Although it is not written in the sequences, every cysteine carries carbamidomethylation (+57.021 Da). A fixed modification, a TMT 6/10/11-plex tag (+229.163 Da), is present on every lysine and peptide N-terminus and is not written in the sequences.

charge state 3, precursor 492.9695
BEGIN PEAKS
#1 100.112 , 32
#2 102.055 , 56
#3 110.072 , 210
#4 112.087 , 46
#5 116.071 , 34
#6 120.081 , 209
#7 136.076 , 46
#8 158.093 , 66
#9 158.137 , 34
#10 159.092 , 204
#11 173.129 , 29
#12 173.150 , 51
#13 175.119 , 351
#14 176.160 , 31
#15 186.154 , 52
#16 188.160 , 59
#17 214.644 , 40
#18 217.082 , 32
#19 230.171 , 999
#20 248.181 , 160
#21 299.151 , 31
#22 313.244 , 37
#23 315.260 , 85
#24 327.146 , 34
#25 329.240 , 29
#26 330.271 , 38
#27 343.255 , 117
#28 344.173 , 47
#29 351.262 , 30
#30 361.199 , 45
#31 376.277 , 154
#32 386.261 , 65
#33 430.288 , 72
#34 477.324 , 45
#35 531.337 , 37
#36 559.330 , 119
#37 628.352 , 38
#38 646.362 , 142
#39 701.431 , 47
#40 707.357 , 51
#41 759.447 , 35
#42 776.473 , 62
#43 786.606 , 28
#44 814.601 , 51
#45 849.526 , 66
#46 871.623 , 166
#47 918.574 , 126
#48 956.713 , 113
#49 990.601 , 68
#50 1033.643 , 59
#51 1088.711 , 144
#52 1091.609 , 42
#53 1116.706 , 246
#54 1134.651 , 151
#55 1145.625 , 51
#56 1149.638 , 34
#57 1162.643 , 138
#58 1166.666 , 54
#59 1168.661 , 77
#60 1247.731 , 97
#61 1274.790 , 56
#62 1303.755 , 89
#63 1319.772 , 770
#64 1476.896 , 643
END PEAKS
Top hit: LSESLKWR
Certainty: 90%
Other possibilities: LSESIKWR - 5%
Leucine and isoleucine cannot be told apart here.
Modifications: only the fixed ones; Monoisotopic mass: 1475.8866 Da; Error: +0.1 ppm; Intensity explained: 52%; Bonds covered: 7 of 7; Residues whose order the peaks leave open: none
Peak annotations, taking the likeliest candidate: 102.055 = E immonium; 112.087 = R-NH3 immonium; 158.093 = y(1)-NH3; 159.092 = W immonium; 175.119 = y(1); 230.171 = intact tag; 315.260 = a(1); 343.255 = b(1); 344.173 = y(2)-NH3; 361.199 = y(2); 430.288 = b(2); 531.337 = a(3); 559.330 = b(3); 628.352 = b(4)-H2O; 646.362 = b(4); 701.431 = y(3)-NH3; 759.447 = b(5); 918.574 = y(5); 1088.711 = a(6); 1116.706 = b(6); 1134.651 = y(7); 1476.896 = precursor

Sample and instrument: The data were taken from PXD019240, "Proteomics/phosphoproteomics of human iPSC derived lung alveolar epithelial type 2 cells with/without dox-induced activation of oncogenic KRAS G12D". The analysed material came from Homo sapiens. Proteins were digested with trypsin. What were the spectra measured on? Q Exactive HF-X. Note that fragments of known charge are reported as if singly charged.